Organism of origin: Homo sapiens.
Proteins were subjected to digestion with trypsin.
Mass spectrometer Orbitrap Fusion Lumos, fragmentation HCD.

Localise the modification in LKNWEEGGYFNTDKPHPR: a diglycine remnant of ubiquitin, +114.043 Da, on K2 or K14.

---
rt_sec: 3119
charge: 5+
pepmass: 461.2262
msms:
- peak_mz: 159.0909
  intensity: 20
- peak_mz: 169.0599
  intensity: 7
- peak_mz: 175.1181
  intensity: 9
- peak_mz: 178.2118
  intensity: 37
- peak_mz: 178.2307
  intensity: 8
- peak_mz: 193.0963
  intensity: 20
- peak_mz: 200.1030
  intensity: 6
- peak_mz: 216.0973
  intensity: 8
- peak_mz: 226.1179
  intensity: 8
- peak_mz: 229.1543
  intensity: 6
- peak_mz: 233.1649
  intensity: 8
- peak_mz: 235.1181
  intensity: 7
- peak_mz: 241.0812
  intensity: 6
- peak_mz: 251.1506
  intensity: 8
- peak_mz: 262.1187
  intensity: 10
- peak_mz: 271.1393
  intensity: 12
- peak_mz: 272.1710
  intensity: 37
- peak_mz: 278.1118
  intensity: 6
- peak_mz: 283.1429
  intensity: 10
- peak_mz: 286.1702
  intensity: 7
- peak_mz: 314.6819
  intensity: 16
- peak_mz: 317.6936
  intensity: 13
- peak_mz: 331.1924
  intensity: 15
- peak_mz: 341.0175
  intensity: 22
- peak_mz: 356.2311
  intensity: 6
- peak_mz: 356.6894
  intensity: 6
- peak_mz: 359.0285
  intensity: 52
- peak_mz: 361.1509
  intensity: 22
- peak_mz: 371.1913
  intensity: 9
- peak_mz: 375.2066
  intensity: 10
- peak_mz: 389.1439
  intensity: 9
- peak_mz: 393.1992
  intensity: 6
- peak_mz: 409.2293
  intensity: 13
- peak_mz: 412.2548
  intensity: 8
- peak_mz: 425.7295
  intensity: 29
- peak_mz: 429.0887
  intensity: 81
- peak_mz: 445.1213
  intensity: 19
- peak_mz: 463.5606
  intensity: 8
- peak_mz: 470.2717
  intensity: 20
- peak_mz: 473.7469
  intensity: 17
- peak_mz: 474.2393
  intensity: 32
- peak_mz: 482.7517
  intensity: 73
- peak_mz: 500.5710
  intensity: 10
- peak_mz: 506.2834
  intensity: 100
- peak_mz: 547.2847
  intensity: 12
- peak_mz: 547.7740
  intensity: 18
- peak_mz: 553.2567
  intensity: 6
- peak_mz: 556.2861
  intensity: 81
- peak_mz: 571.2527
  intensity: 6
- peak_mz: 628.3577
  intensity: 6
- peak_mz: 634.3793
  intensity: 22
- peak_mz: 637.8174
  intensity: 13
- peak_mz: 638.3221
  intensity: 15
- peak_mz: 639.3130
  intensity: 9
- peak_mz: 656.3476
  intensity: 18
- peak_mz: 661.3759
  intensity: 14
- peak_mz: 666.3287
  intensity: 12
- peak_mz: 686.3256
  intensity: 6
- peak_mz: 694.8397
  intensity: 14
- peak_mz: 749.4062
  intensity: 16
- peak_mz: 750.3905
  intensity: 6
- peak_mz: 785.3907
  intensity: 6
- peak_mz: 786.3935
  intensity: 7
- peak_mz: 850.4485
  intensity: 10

When tested against y7++ at 425.7295, y9++ at 556.2861 and y5 at 634.3793, the placement at K2 holds and the placement at K14 does not. Assigned site K2: LK(gg)NWEEGGYFNTDKPHPR.

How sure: confident, 99%
Assignments: 175.1181 -> y1 | 272.1710 -> y2 | 409.2293 -> y3 | 506.2834 -> y4 | 634.3793 -> y5 | 317.6936 -> y5++ | 749.4062 -> y6 | 375.2066 -> y6++ | 850.4485 -> y7 | 425.7295 -> y7++ | 482.7517 -> y8++ | 556.2861 -> y9++ | 371.1913 -> y9+++ | 637.8174 -> y10++ | 666.3287 -> y11++ | 694.8397 -> y12++ | 463.5606 -> y12+++ | 356.2311 -> b2 | 470.2717 -> b3 | 656.3476 -> b4 | 785.3907 -> b5 | 393.1992 -> b5++ | 473.7469 -> y8-H2O++ | 474.2393 -> y8-NH3++ | 547.2847 -> y9-H2O++ | 547.7740 -> y9-NH3++ | 686.3256 -> y12-NH3++ | 628.3577 -> a4 | 216.0973 -> NT internal | 235.1181 -> PH internal | 262.1187 -> FN internal | 278.1118 -> GGY internal | 159.0909 -> imm(W) | 638.3221 -> y10++ isotope